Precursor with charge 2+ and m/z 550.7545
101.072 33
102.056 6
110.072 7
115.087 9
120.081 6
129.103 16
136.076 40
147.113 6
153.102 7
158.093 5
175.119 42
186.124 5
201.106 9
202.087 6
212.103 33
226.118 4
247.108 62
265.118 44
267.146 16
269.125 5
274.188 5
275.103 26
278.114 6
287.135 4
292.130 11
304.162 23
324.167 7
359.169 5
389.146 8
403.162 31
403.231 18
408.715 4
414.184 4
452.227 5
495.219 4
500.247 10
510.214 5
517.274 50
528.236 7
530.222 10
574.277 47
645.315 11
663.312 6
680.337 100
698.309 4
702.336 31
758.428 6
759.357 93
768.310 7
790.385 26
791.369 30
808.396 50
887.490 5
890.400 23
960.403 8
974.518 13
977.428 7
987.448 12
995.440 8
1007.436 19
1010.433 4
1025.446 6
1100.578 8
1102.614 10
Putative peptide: EYQYNVER
Match confidence: confident
Molecular formula: C48H69N13O17; Precursor error: +0.9 ppm; Source protein: Phosphatase-like protein, putative (TB927.1.3200, Q4GYQ3); Observed mass: 1099.494 Da
Assignments:
- 101.072: Q immonium
- 102.056: a1
- 136.076: Y immonium
- 158.093: y1-NH3
- 175.119: y1
- 265.118: a2
- 275.103: b2-H2O
- 278.114: YN internal
- 287.135: y2-NH3
- 292.130: YQ internal
- 304.162: y2
- 403.162: b3-H2O
- 403.231: y3
- 500.247: y4-NH3
- 517.274: y4
- 663.312: y5-NH3
- 680.337: y5
- 790.385: y6-H2O
- 791.369: y6-NH3
- 808.396: y6

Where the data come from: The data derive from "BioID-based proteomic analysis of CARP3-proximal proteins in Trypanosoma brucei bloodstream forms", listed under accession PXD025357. Organism of origin: Trypanosoma brucei. The sample: material: cells; time: bloodstream form. Enzymatic digestion was performed using trypsin. Instrument: Q Exactive. Where isotope peaks gave a fragment's charge, it was converted to its singly charged m/z.